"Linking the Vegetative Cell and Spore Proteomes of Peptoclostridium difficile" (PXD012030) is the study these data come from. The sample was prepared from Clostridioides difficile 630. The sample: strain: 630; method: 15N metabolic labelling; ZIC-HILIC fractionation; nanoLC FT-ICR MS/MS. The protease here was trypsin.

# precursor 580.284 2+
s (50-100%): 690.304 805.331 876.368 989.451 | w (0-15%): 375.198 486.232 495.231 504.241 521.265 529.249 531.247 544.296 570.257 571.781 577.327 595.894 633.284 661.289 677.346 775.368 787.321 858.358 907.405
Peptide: GILADGEEAER, firm
Mods: none | Formula: C47H78N14O20 | Calculated monoisotopic mass: 1158.5517 Da | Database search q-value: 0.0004 | Measured neutral mass: 1158.553 Da | Residues whose order the peaks leave open: G1-I2, A9-R11
Fragment annotation:
375.198	y3
486.232	y4-H2O
495.231	y9 2+
504.241	y4
633.284	y5
690.304	y6
787.321	y7-H2O
805.331	y7
858.358	y8-H2O
876.368	y8
989.451	y9